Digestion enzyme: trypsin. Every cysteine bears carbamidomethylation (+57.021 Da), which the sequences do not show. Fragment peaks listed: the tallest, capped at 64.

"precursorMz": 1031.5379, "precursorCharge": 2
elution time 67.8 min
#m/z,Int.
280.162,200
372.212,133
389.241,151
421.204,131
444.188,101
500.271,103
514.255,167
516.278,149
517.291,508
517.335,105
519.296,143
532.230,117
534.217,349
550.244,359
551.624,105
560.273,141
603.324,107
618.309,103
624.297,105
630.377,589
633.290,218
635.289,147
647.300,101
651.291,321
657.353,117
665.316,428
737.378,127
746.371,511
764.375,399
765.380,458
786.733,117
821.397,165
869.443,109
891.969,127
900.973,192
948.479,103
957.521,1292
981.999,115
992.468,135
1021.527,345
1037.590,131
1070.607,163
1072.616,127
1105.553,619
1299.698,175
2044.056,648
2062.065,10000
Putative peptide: VYGTETLGGNIPETLGAELK, probability 0.99
Mods: none
Formula: C91H148N22O32
Monoisotopic mass: 2061.0630 Da
Cleavages seen: 11 of 19
Precursor neutral mass: 2061.061 Da
Order taken from the database: Y2-T4, G9-N10, P12-T14, G16-A17, E18-K20
Marked peaks: 389.241 y3, 517.291 y5, 630.377 y6, 957.521 y9, 1070.607 y10, 981.999 y19(2+), 421.204 b4, 550.244 b5, 651.291 b6, 764.375 b7, 821.397 b8, 992.468 b10, 1105.553 b11, 372.212 y3-NH3, 500.271 y5-NH3, 891.969 y18-NH3(2+), 532.230 b5-H2O, 633.290 b6-H2O, 746.371 b7-H2O, 2062.065 precursor